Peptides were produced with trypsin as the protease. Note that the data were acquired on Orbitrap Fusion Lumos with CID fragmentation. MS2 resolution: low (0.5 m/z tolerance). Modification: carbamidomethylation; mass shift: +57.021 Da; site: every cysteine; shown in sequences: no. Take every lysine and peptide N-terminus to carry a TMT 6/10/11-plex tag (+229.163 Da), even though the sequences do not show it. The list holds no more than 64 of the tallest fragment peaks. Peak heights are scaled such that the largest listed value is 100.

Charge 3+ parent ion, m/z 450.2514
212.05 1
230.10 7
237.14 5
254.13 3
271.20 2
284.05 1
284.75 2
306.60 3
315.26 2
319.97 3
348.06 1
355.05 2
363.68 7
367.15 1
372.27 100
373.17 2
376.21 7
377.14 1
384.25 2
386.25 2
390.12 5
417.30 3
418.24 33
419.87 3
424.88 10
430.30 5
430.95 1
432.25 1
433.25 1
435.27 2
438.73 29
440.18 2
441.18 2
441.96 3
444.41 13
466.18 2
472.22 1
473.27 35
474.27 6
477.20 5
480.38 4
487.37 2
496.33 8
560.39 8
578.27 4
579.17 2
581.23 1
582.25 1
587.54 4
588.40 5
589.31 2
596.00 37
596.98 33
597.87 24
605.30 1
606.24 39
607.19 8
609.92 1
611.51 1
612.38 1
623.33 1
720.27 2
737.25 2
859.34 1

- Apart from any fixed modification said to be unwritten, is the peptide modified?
  Nope.

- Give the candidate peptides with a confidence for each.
  1. CSENRPK | 0.99

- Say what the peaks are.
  [(237.14, "y2++"), (372.27, "y4++"), (376.21, "y1"), (377.14, "y1 isotope"), (390.12, "b1"), (438.73, "b5++"), (444.41, "precursor-H2O+++"), (473.27, "y2"), (474.27, "y2 isotope"), (477.20, "b2"), (480.38, "y6++"), (487.37, "b6++"), (578.27, "a3"), (606.24, "b3"), (607.19, "b3 isotope"), (720.27, "b4")]

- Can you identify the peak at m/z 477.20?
  The peak at m/z 477.20 is b2: the first 2 residues (CS), charge 1+.

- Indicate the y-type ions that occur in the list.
  y1, y2, y4 and y6.

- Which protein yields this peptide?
  High mobility group protein B2 (Hmgb2, P30681), residues 106 to 112.

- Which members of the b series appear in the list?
  b1, b2, b3, b4, b5 and b6.